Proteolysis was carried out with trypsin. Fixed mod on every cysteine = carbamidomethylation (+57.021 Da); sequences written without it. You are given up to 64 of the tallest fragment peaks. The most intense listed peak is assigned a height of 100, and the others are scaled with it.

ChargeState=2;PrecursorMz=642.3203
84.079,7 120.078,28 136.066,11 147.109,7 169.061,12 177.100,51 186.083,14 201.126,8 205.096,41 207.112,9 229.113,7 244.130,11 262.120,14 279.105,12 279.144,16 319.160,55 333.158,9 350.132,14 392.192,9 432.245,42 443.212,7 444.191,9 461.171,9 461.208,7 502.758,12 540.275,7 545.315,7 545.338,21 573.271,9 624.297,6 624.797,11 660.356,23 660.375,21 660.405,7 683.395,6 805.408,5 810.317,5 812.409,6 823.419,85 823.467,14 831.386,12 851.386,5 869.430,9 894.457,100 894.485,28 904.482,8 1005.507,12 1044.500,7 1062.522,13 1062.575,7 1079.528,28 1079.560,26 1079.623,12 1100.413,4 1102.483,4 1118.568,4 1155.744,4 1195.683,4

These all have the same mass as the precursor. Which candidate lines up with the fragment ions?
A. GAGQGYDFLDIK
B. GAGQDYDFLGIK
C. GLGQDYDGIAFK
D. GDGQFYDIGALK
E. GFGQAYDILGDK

E
b and y ions matched: 0 for A, 0 for B, 0 for C, 0 for D and 11 for E.

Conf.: 99%
Peak identities:
319.160	y(3)
432.245	y(4)
545.338	y(5)
660.356	y(6)
823.419	y(7)
894.457	y(8)
1079.528	y(10)
540.275	y(10)(2+)
205.096	b(2)
262.120	b(3)
461.208	b(5)
244.130	y(2)-18
805.408	y(7)-18
1005.507	y(9)-17
502.758	y(9)-18(2+)
1062.522	y(10)-17
443.212	b(5)-18
444.191	b(5)-17
177.100	a(2)
333.158	internal FGQ
350.132	internal AYD